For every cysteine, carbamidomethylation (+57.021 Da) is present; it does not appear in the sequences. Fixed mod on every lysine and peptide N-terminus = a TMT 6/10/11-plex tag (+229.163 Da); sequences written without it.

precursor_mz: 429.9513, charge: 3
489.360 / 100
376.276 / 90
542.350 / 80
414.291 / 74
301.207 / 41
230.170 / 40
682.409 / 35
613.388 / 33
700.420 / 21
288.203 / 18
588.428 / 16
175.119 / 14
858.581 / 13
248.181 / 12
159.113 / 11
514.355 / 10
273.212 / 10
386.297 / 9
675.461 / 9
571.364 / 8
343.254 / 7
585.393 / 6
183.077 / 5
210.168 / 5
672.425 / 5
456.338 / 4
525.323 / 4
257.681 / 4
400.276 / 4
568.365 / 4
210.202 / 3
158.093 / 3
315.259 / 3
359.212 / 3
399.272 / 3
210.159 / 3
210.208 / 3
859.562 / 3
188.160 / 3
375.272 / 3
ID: ALQASVLK (0.98)
PTMs: only the fixed ones
Formula: C53[13C]8H108N12[15N]2O15
Calculated mass: 1286.8328 Da
Precursor mass error: -0.5 ppm
Backbone bonds with an ion: 7 of 7
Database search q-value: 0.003
Interpreted peaks: y1 (376.276) | y2 (489.360) | y3 (588.428) | y4 (675.461) | b1 (301.207) | b2 (414.291) | b3 (542.350) | b4 (613.388) | b5 (700.420) | b3-NH3 (525.323) | b5-H2O (682.409) | a1 (273.212) | a2 (386.297) | a3 (514.355) | a4 (585.393) | a5 (672.425) | whole tag (230.170)

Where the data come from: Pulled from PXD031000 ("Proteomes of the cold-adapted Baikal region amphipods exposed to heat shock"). Proteins were digested with trypsin. Recorded on Q Exactive. Fragment peaks have been charge-reduced to 1+ wherever their charge could be determined.